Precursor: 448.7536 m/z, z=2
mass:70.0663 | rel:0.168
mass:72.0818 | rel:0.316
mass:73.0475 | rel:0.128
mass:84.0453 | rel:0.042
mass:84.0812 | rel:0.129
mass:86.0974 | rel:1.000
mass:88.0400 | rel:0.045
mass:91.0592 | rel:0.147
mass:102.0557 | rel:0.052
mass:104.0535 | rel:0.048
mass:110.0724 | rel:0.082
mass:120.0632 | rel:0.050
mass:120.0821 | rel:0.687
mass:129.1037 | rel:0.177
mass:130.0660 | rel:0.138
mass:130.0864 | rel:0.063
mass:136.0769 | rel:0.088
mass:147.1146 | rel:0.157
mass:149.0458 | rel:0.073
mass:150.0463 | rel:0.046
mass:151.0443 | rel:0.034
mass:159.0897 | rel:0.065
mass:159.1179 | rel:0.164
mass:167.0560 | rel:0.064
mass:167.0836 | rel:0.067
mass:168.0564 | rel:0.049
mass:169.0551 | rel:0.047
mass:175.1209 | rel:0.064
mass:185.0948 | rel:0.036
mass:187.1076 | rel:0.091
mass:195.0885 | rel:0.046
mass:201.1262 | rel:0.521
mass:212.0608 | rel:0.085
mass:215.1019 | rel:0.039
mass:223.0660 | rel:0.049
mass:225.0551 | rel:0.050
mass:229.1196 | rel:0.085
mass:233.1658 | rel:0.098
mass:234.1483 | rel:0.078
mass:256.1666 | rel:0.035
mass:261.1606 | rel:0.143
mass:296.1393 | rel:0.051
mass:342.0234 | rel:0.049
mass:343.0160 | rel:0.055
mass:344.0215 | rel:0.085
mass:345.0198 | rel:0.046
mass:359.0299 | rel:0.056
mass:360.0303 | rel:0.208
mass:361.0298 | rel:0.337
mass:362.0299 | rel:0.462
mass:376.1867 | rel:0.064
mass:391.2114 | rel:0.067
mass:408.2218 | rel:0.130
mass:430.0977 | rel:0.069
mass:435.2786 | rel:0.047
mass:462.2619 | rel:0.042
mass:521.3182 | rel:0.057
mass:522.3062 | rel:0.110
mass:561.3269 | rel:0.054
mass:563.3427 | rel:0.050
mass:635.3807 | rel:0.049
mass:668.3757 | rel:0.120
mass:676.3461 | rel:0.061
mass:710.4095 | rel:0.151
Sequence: unknown
Precursor neutral mass: 895.493 Da

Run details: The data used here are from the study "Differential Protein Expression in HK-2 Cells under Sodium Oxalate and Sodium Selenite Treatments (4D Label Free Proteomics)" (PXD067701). Organism of origin: Homo sapiens. The proteins were cleaved with trypsin. The fragmentation method was HCD, and the measurements were made on Q Exactive.